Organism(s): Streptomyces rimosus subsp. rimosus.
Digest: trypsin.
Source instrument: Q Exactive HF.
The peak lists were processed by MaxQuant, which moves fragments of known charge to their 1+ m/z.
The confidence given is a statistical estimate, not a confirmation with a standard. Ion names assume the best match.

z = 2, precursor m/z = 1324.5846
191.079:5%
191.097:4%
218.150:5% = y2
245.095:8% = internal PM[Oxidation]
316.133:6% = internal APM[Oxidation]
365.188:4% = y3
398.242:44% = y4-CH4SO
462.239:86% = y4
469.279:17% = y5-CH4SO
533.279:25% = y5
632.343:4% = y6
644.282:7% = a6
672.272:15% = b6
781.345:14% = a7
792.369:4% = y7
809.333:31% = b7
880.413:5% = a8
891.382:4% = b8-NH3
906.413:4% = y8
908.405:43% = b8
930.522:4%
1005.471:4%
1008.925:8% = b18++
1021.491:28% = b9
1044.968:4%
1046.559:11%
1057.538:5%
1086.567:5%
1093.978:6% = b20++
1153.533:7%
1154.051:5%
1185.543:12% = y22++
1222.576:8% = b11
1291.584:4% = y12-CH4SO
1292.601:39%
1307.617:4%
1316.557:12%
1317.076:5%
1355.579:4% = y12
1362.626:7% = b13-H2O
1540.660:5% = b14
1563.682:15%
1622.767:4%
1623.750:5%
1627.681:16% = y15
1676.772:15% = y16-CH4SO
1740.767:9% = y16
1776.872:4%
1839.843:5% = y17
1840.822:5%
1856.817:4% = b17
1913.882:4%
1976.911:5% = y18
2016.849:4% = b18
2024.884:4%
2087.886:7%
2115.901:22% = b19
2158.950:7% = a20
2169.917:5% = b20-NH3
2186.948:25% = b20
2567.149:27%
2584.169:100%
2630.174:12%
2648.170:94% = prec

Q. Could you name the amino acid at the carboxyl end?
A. K, lysine.

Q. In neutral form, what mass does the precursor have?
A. The expression (m/z − 1.00728) × 2 evaluates to 2647.155 Da.

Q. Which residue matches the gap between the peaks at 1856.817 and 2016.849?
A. They sit 160.032 apart, and that matches cysteine (C) with carbamidomethylation (residue mass 160.031).

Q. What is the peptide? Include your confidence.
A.
1) YDAANHHVISNASC[Carbamidomethyl]TTNC[Carbamidomethyl]VAPM[Oxidation]AK 99%

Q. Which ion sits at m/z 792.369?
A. The m/z 792.369 peak is y7, meaning the last 7 residues (CVAPMAK), charge 1+.

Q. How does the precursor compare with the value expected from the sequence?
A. Taking 1324.5861 as the calculated m/z, the error equals -1.2 ppm.